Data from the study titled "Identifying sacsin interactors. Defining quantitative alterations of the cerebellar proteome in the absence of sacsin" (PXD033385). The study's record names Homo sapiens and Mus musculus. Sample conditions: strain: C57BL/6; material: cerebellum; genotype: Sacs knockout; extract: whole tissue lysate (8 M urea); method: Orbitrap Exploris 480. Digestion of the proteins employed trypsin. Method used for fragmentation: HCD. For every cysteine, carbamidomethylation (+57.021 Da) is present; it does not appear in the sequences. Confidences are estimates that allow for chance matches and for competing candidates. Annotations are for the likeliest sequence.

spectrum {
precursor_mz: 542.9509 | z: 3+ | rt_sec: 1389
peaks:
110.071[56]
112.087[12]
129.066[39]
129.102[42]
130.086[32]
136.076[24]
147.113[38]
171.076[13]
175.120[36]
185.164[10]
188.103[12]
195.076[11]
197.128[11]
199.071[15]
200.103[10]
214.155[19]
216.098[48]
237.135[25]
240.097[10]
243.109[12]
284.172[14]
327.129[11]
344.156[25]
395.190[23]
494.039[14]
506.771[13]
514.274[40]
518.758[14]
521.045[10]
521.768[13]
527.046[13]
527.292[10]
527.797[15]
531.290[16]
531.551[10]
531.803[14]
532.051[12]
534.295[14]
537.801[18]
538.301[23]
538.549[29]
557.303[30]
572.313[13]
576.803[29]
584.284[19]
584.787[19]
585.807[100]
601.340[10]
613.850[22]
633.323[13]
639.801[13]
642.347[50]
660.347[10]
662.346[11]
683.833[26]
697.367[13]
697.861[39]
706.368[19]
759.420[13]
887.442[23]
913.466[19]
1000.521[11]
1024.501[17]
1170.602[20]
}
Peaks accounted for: [(585.807, "y10 2+"), (110.071, "immonium H"), (642.347, "y11 2+"), (216.098, "b2"), (129.102, "y1-H2O"), (697.861, "y12-NH3 2+"), (147.113, "y1"), (130.086, "y1-NH3"), (576.803, "y10-H2O 2+"), (344.156, "b3"), (1170.602, "y10"), (913.466, "y7"), (199.071, "b2-NH3"), (284.172, "y2"), (506.771, "y8 2+"), (697.367, "y12-H2O 2+"), (112.087, "immonium R-NH3"), (188.103, "a2"), (243.109, "internal NQ"), (327.129, "b3-NH3")]
Possible peptides:
1) TNQIGTVNDRLMHK (confidence 99%)
Modified residues: none | Chemical formula: C67H115N23O22S | Calculated mass: 1625.8308 Da | Error: +0.1 ppm | Matched intensity: 44% | Backbone bonds with an ion: 7 of 13 | Measured neutral mass: 1625.831 Da